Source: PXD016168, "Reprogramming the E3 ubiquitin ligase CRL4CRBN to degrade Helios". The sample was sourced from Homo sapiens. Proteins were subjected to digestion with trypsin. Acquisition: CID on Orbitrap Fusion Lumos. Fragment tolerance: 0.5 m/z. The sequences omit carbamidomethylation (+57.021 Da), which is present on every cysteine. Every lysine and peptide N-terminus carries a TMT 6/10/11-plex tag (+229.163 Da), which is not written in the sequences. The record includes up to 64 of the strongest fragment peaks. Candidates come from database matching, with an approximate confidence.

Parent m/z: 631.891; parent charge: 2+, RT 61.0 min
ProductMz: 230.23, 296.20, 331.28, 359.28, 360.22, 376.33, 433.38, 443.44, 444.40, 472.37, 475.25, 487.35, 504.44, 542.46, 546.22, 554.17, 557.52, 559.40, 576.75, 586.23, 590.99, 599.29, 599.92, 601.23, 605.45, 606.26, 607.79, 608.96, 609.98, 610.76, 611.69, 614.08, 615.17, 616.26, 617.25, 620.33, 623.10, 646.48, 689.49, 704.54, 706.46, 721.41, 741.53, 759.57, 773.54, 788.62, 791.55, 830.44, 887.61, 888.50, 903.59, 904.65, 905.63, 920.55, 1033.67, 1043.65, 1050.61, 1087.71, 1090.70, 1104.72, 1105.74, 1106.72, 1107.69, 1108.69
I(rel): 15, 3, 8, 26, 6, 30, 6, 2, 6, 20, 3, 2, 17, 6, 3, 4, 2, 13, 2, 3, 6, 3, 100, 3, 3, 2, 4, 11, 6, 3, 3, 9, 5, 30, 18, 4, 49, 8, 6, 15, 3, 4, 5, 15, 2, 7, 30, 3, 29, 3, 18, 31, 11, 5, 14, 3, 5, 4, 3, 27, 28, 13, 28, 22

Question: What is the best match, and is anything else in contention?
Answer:
1. ELSSLQK	0.99

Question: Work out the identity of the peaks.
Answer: y1 +K 376.33, y2 +Q 504.44, y4 +SL 704.54, y5 +S 791.55, y6 +L 904.65, b1 +E 359.28, b2 +L 472.37, b3 +S 559.40, b4 +S 646.48, b5 +L 759.57, b6 +Q 887.61, y2-NH3 487.35, y5-H2O 773.54, b5-H2O 741.53, a1 331.28, a2 444.40, p-H2O^2 623.10, b1 13C 360.22, b6 13C 888.50, y6 13C 905.63

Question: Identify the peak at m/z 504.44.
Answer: The identity of the m/z 504.44 peak is y2: the last 2 residues (QK), charge 1+.

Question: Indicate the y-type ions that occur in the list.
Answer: y1, y2, y4, y5 and y6.

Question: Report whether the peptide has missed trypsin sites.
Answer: No, none.